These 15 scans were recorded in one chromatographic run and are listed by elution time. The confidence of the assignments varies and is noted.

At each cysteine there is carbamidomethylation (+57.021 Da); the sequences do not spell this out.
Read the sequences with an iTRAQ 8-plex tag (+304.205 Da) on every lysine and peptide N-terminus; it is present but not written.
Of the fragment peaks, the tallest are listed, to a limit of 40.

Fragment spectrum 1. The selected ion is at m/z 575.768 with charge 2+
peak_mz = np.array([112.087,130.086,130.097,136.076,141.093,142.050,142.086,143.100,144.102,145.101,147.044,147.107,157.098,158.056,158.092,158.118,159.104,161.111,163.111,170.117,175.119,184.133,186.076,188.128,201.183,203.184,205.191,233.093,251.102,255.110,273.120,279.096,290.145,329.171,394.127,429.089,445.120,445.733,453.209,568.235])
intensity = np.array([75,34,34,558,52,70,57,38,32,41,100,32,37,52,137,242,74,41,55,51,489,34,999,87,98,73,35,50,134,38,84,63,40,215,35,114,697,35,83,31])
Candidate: unidentified
Precursor neutral mass: 1149.521 Da

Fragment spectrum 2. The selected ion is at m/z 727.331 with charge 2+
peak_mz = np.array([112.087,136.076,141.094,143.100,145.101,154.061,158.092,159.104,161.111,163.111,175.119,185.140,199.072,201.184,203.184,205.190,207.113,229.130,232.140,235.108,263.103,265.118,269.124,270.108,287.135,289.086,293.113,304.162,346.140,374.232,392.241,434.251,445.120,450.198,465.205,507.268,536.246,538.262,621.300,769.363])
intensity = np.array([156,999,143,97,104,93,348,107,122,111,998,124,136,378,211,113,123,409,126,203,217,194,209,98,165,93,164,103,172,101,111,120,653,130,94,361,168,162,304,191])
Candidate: SDFDM(ox)AYER
Probability correct: 95%
Calculated mass: 1452.6498 Da; Backbone bonds with an ion: 6 of 8; Precursor neutral mass: 1452.647 Da
Identified fragments: 112.087 = imm R-17, 136.076 = imm Y, 158.092 = y1-17, 175.119 = y1, 207.113 = int(AY-28), 235.108 = int(AY), 263.103 = int(DF), 265.118 = int(YE-28), 287.135 = y2-17, 293.113 = int(YE), 304.162 = y2, 392.241 = b1, 450.198 = y3-17, 507.268 = b2, 538.262 = y4, 621.300 = y5-64, 769.363 = b4

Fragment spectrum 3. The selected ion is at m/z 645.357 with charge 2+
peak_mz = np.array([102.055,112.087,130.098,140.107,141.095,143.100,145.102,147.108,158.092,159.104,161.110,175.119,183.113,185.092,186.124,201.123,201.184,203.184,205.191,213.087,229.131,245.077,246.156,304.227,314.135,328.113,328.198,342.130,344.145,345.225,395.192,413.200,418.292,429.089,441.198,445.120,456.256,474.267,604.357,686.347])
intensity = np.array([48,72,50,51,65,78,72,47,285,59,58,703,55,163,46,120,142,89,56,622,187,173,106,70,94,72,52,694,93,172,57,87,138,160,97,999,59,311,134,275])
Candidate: LADPDEVAR
Probability correct: 90%
Calculated mass: 1288.6930 Da; Backbone bonds with an ion: 6 of 8; Precursor neutral mass: 1288.699 Da
Identified fragments: 102.055 = imm E, 112.087 = imm R-17, 158.092 = y1-17, 175.119 = y1, 229.131 = y2-17, 246.156 = y2, 328.113 = int(DPD), 328.198 = y3-17, 342.130 = int(PDE), 344.145 = int(DEV), 345.225 = y3, 418.292 = b1, 441.198 = int(PDEV), 456.256 = y4-18, 474.267 = y4, 604.357 = b3, 686.347 = y6

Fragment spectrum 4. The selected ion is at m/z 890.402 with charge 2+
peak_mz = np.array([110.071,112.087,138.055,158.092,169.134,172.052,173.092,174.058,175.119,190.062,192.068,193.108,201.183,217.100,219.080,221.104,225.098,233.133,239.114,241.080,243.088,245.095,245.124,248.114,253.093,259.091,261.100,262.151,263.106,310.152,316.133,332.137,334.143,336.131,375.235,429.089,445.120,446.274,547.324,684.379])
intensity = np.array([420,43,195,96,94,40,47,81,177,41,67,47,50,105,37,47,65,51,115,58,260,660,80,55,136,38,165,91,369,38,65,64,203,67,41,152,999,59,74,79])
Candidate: not identified
Precursor neutral mass: 1778.789 Da

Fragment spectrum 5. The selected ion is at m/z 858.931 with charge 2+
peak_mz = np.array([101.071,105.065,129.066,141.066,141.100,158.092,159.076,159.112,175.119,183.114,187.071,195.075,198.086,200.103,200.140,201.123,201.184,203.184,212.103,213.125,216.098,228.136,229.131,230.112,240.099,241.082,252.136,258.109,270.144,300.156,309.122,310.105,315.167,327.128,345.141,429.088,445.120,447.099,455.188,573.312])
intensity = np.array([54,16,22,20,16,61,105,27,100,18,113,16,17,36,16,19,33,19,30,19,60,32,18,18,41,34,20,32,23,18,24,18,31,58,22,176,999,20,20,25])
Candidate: unassigned
Precursor neutral mass: 1715.847 Da

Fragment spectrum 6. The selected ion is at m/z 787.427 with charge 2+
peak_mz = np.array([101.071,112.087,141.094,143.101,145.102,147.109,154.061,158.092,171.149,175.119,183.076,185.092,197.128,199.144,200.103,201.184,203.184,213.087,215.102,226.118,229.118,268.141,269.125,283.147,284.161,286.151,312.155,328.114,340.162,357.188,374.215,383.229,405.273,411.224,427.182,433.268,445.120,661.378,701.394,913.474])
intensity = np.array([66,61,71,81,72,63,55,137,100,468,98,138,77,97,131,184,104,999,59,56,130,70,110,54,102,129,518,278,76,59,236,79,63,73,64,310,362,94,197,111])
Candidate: QIDPDVVEAQR
Probability correct: 99%
Calculated mass: 1572.8414 Da; Backbone bonds with an ion: 5 of 10; Precursor neutral mass: 1572.839 Da
Identified fragments: 101.071 = imm Q, 112.087 = imm R-17, 158.092 = y1-17, 175.119 = y1, 286.151 = y2-17, 312.155 = int(PDV), 328.114 = int(DPD), 357.188 = y3-17, 374.215 = y3, 405.273 = a1, 411.224 = int(PDVV), 427.182 = int(DPDV), 433.268 = b1, 661.378 = b3, 701.394 = y6, 913.474 = y8

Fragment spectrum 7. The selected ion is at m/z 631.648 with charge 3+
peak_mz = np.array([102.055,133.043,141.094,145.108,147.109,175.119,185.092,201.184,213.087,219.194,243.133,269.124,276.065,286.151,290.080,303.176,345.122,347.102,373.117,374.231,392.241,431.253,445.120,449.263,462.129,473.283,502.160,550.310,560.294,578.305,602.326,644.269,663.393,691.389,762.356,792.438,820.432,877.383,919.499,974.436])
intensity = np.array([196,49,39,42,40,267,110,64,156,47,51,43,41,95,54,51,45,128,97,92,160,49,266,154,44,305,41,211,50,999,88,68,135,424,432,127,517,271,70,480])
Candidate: SGELEVPDCEGLQR
Probability correct: 99%
Calculated mass: 1891.9252 Da; Backbone bonds with an ion: 12 of 13; Precursor neutral mass: 1891.922 Da
Identified fragments: 102.055 = imm E, 133.043 = imm C(cam), 175.119 = y1, 185.092 = int(PD-28), 213.087 = int(PD), 243.133 = int(EL), 276.065 = int(DC), 286.151 = y2-17, 290.080 = int(CE), 303.176 = y2, 347.102 = int(CEG), 373.117 = int(PDC), 392.241 = b1, 431.253 = b2-18, 449.263 = b2, 462.129 = int(DCEG), 473.283 = y4, 502.160 = int(PDCE), 550.310 = a3, 560.294 = b3-18, 578.305 = b3, 602.326 = y5, 663.393 = a4, 691.389 = b4, 762.356 = y6, 792.438 = a5, 820.432 = b5, 877.383 = y7, 919.499 = b6, 974.436 = y8

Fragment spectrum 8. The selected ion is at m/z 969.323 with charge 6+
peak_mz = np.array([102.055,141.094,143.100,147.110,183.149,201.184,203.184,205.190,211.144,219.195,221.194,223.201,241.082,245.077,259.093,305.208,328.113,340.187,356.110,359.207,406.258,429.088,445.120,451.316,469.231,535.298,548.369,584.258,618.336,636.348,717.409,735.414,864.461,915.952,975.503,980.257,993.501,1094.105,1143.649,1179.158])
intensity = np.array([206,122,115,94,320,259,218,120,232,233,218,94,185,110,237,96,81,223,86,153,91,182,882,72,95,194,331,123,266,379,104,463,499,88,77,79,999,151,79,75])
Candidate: unknown
Precursor neutral mass: 5809.894 Da

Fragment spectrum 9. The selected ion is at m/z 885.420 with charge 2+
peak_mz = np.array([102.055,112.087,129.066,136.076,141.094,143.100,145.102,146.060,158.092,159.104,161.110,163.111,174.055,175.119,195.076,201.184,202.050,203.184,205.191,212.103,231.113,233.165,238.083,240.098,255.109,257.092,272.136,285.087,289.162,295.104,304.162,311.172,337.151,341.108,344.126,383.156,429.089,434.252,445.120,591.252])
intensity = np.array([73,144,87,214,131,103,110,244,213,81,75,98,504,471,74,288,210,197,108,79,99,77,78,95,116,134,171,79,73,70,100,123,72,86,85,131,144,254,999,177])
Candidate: not identified
Precursor neutral mass: 1768.825 Da

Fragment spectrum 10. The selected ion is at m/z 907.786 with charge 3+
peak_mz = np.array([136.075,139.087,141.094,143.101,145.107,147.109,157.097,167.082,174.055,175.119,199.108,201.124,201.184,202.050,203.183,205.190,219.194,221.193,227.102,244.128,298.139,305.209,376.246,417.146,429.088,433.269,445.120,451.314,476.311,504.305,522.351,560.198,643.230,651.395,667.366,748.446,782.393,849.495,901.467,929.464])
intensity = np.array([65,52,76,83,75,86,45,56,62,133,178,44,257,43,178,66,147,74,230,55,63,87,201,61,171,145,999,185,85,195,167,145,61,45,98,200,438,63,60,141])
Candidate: not identified
Precursor neutral mass: 2720.336 Da

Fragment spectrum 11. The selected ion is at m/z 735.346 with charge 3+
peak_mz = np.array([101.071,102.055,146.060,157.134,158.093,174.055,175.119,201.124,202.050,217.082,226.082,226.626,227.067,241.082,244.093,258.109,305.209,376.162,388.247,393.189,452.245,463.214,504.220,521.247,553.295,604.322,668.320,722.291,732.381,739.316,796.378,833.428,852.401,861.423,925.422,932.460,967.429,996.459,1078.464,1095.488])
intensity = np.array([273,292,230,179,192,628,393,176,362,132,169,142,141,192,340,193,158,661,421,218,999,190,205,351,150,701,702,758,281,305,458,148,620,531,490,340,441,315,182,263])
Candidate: none found
Precursor neutral mass: 2203.016 Da

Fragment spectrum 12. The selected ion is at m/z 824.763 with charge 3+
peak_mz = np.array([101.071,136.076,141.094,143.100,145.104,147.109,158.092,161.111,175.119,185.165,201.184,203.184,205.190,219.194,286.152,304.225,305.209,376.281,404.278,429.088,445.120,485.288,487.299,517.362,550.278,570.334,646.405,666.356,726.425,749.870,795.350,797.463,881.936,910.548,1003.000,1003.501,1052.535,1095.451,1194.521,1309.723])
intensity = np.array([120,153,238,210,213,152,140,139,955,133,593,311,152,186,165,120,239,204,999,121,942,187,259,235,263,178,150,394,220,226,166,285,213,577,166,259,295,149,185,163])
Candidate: not identified
Precursor neutral mass: 2471.267 Da

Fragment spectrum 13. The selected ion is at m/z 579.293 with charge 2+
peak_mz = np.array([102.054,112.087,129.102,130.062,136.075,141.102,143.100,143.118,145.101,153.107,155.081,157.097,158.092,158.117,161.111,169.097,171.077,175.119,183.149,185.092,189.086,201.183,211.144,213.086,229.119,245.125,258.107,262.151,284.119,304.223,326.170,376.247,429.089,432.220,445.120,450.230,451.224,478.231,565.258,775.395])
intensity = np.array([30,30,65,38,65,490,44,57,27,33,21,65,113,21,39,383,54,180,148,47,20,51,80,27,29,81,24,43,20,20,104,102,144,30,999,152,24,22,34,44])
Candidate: no peptide assigned
Precursor neutral mass: 1156.571 Da

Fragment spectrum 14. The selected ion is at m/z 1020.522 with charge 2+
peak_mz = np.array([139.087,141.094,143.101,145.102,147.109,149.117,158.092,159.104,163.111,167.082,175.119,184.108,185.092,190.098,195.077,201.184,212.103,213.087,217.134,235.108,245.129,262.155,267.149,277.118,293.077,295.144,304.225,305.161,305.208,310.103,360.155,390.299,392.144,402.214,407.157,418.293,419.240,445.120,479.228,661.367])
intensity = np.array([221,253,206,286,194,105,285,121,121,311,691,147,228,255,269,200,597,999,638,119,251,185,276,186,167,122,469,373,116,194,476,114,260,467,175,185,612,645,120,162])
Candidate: unidentified
Precursor neutral mass: 2039.029 Da

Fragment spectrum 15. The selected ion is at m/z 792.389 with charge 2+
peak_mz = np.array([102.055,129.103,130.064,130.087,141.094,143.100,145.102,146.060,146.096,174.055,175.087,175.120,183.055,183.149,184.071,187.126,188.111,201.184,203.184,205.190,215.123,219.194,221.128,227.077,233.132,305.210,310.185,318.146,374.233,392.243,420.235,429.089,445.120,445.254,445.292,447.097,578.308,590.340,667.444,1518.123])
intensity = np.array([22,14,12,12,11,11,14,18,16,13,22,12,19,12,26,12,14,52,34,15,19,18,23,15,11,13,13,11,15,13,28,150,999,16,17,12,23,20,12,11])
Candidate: unknown
Precursor neutral mass: 1582.763 Da

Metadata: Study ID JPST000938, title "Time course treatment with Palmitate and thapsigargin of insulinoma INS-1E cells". The sample is from Rattus rattus. Sample details: material: INS-1E insulinoma cells; strain: INS-1E. Enzymatic digestion was performed using trypsin. Data were collected with HCD fragmentation on LTQ Orbitrap Velos.